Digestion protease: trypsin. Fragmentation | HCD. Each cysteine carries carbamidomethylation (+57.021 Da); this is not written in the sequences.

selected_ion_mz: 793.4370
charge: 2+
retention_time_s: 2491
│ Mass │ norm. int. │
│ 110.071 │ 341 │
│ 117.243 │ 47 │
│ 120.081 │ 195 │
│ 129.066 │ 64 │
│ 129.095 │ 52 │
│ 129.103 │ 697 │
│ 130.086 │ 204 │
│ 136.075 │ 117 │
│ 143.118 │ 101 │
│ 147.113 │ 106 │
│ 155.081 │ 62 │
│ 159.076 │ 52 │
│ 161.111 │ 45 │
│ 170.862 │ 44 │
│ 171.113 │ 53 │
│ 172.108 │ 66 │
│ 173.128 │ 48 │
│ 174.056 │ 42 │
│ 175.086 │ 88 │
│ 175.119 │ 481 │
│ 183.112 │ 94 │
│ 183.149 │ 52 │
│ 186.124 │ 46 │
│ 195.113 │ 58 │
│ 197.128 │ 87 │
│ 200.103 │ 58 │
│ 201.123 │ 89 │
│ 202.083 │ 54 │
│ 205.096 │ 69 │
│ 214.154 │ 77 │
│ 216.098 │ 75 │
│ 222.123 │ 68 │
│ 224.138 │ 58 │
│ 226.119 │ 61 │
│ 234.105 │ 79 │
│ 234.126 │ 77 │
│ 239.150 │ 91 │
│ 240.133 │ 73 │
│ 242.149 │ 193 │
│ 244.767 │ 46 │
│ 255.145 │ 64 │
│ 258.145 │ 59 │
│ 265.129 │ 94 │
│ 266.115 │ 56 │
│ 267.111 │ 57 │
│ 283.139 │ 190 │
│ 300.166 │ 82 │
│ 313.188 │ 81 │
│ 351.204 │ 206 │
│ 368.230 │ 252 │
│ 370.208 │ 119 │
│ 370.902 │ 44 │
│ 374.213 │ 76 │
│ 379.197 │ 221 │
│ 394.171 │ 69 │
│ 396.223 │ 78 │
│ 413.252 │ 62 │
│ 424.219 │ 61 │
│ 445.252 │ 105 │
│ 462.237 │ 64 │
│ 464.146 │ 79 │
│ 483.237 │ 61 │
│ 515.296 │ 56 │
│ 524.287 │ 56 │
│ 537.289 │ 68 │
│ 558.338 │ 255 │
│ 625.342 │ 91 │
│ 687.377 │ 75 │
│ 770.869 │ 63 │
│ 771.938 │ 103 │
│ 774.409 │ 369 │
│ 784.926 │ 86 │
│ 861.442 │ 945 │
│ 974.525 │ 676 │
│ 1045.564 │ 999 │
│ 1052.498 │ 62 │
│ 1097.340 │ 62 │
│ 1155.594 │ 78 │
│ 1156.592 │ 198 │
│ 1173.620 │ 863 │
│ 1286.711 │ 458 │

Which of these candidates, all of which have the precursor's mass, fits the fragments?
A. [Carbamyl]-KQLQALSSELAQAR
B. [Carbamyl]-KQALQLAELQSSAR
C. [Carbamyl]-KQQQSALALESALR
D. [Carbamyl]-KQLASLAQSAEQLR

Best fit: A

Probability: 99%
Annotated peaks: 172.108 b1, 173.128 internal LS-28, 175.119 y1, 183.112 internal LS-18, 200.103 internal QA, 201.123 internal LS, 214.154 internal QL-28, 242.149 internal QL, 283.139 b2-17, 300.166 b2, 313.188 internal LQA, 370.208 internal QLQ, 374.213 y3, 379.197 y7-17^2, 396.223 b3-17, 413.252 b3, 445.252 y4, 524.287 b4-17, 558.338 y5, 687.377 y6, 774.409 y7, 784.926 precursor-17^2, 861.442 y8, 974.525 y9, 1045.564 y10, 1156.592 y11-17, 1173.620 y11, 1286.711 y12